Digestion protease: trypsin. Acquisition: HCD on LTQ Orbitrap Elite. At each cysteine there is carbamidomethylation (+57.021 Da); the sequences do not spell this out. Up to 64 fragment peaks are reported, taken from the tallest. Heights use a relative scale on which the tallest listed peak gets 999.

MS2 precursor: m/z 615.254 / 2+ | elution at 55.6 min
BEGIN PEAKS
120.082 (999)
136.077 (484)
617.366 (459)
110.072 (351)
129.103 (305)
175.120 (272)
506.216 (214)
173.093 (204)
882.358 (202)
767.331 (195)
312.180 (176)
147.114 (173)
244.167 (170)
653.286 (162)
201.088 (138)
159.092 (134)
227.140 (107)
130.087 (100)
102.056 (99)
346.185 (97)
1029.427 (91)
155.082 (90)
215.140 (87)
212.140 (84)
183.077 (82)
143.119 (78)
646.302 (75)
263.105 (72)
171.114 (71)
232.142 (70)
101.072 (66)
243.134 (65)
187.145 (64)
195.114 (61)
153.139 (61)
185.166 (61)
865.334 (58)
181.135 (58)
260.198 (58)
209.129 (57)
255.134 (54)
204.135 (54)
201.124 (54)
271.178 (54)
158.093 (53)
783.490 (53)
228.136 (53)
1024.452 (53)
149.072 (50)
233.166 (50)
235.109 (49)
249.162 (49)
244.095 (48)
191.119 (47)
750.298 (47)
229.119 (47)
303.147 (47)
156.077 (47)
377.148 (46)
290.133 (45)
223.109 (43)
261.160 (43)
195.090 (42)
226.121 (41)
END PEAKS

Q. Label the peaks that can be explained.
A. y(1) +R 175.120, y(2) +G 232.142, y(3) +N 346.185, y(4) +C 506.216, y(5) +F 653.286, y(6) +N 767.331, y(7) +D 882.358, y(8) +F 1029.427, b(2) +EA 201.088, y(1)-NH3 158.093, y(6)-NH3 750.298, y(7)-NH3 865.334, b(2)-H2O 183.077, a(1) 102.056, a(2) 173.093, FDN internal 377.148, imm(F) 120.082

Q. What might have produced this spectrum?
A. EAFDNFCNGR - very high

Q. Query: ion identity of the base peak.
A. The ion at m/z 120.082 is imm(F), corresponding to the immonium ion of phenylalanine.

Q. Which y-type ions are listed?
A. y1, y2, y3, y4, y5, y6, y7 and y8.

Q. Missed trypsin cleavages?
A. It has none.

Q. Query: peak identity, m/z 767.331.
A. The identity of the m/z 767.331 peak is y(6): the last 6 residues (NFCNGR), charge 1+.